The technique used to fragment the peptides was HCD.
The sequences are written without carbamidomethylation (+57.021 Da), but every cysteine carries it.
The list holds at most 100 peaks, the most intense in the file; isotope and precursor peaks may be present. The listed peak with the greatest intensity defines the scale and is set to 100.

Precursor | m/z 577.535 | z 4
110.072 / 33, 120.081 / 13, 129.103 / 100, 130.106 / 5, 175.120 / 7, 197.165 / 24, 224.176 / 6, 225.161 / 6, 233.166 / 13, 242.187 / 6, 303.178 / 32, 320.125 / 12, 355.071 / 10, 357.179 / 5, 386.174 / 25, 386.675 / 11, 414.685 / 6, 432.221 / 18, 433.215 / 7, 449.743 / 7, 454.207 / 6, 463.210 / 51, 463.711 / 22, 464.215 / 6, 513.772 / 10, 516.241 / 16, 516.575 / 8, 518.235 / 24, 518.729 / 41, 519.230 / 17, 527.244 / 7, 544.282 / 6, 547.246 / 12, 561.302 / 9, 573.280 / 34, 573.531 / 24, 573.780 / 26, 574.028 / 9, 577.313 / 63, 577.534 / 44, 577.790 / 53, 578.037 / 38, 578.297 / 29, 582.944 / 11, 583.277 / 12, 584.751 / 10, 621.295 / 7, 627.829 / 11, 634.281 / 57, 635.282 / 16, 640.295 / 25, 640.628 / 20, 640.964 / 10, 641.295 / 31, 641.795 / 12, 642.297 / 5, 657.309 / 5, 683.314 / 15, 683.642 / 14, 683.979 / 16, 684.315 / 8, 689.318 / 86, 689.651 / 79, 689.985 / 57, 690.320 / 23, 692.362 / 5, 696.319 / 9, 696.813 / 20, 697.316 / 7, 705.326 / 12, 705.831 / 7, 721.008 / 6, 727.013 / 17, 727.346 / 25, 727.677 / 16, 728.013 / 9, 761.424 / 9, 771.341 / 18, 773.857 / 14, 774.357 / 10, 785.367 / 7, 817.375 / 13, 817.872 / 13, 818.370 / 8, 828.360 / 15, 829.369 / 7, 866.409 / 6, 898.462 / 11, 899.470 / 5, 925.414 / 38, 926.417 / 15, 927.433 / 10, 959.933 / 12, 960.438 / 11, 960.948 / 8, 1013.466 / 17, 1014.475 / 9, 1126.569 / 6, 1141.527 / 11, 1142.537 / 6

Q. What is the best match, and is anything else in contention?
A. KIFGDLSHQLDQPGHSDEQR
Chance of being right: 0.99

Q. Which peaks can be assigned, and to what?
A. 110.072 is imm H, 120.081 is imm F, 175.120 is y1, 224.176 is b2-H2O, 225.161 is b2-NH3, 242.187 is b2, 303.178 is y2, 320.125 is internal-FGD, 357.179 is internal-QLD, 386.174 is y6++, 386.675 is y6++ M+1, 414.685 is y7++, 432.221 is y3, 449.743 is b8++, 454.207 is y8-H2O++, 463.210 is y8++, 463.711 is y8++ M+1, 464.215 is y8++ M+2, 513.772 is b9++, 516.241 is y13+++, 516.575 is y13+++ M+1, 518.235 is y9-H2O++, 518.729 is y9-NH3++, 519.230 is y9-NH3++ M+1, 527.244 is y9++, 544.282 is b5-NH3, 547.246 is y4, 561.302 is b5, 573.280 is precursor-NH3++++, 573.531 is precursor-NH3++++ M+1, 573.780 is precursor-NH3++++ M+2, 574.028 is precursor-NH3++++ M+3, 577.534 is precursor++++, 577.790 is precursor++++ M+1, 578.037 is precursor++++ M+2, 582.944 is y15+++, 583.277 is y15+++ M+1, 584.751 is y10++, 621.295 is y16+++, 627.829 is b11++, 634.281 is y5, 635.282 is y5 M+1, 640.295 is y17+++, 640.628 is y17+++ M+1, 640.964 is y17+++ M+2, 641.295 is y11++, 641.795 is y11++ M+1, 642.297 is y11++ M+2, 689.318 is y18+++, 689.651 is y18+++ M+1, 689.985 is y18+++ M+2, 690.320 is y18+++ M+3, 696.319 is y12-H2O++, 696.813 is y12-NH3++, 697.316 is y12-NH3++ M+1, 705.326 is y12++, 705.831 is y12++ M+1, 727.013 is y19+++, 727.346 is y19+++ M+1, 727.677 is y19+++ M+2, 728.013 is y19+++ M+3, 761.424 is b7, 771.341 is y6, 773.857 is y13++, 774.357 is y13++ M+1, 817.375 is y14++, 817.872 is y14++ M+1, 818.370 is y14++ M+2, 828.360 is y7, 829.369 is y7 M+1, 925.414 is y8, 926.417 is y8 M+1, 959.933 is y17++, 960.438 is y17++ M+1, 960.948 is y17++ M+2